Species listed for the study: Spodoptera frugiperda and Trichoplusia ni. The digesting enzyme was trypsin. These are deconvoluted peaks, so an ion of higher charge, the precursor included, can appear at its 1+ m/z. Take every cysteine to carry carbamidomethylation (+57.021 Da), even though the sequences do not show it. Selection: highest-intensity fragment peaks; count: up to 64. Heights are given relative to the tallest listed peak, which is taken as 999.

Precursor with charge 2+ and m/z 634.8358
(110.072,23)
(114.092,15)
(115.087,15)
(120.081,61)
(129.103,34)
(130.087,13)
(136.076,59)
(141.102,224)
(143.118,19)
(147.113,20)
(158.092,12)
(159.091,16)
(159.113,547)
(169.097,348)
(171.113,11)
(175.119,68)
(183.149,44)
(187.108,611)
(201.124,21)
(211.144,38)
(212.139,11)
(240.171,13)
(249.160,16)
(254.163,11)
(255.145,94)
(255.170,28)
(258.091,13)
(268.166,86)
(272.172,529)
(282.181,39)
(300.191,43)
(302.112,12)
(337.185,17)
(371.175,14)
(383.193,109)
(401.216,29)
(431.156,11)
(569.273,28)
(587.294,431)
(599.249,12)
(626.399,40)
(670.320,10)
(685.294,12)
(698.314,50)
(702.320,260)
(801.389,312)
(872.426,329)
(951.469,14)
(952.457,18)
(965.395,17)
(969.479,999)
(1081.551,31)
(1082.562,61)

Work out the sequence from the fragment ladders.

Since the precursor at m/z 634.8358 has charge 2+, its neutral mass is 1267.657 Da.

The y ions, taken from the C-terminus, build up from water plus a proton (19.018):
y1 175.119: +156.101 = R
y2 272.172: +97.053 = P
y3 401.216: +129.044 = E
y4 587.294: +186.078 = W
y5 702.320: +115.026 = D
y6 801.389: +99.069 = V
y7 872.426: +71.037 = A
y8 969.479: +97.053 = P
y9 1082.562: +113.083 = L/I
From: last y ion; to: whole peptide (MH+); difference: 186.10 = a gap that could be S + V

b series, reading in from the N-terminus, initial value a proton (1.007):
b2 187.108: +186.101 = a gap that could be S + V
b3 300.191: +113.083 = L/I

Putting the steps together: {186.101}LPAVDWEPR. This is not a full sequence. Any L could be I.

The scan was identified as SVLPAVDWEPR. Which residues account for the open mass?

Gap 186.101 -> SV (186.100)
Its calculated mass is 1267.656 Da, and the precursor gives 1267.657.

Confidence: confident, 99%
What each peak is: [(175.12, "y1"), (272.17, "y2"), (401.22, "y3"), (587.29, "y4"), (702.32, "y5"), (801.39, "y6"), (872.43, "y7"), (969.48, "y8"), (1082.56, "y9"), (187.11, "b2"), (300.19, "b3"), (158.09, "y1-NH3"), (254.16, "y2-H2O"), (255.15, "y2-NH3"), (685.29, "y5-NH3"), (951.47, "y8-H2O"), (952.46, "y8-NH3"), (169.10, "b2-H2O"), (282.18, "b3-H2O"), (159.11, "a2"), (143.12, "internal AV-CO"), (171.11, "internal AV"), (183.15, "internal LP-CO"), (211.14, "internal LP"), (268.17, "internal PAV"), (302.11, "internal DW"), (383.19, "internal PAVD"), (431.16, "internal DWE"), (569.27, "internal PAVDW"), (698.31, "internal PAVDWE"), (159.09, "immonium W")]